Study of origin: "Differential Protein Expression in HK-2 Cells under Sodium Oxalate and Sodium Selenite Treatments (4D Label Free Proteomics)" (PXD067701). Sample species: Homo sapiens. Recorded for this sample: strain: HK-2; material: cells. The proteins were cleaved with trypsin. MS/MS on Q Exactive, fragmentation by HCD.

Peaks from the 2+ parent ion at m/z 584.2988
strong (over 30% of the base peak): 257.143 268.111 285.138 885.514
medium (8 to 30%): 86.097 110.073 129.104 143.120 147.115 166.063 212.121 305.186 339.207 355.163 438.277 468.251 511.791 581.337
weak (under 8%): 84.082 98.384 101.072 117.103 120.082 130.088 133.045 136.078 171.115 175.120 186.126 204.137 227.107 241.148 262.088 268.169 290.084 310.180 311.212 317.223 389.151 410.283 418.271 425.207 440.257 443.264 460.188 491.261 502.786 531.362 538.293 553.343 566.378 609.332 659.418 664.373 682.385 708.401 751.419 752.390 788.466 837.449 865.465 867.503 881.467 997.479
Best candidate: AVC(cam)EVALDYK (90%)
Mods: carbamidomethylation on C3
Elemental formula: C51H82N12O17S
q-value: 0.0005
Source protein: Spectrin beta chain, non-erythrocytic 1 (SPTBN1, Q01082)
Protein positions: 2260-2269
Observed mass: 1166.583 Da
Peptide ends: one end was not made by the enzyme
Fragment assignments:
  84.082 immonium K-NH3
  86.097 immonium L/I
  129.104 y1-H2O
  130.088 y1-NH3
  133.045 immonium C(cam)
  136.078 immonium Y
  143.120 a2
  147.115 y1
  171.115 b2
  310.180 y2
  425.207 y3
  460.188 b4
  538.293 y4
  609.332 y5
  708.401 y6
  837.449 y7
  997.479 y8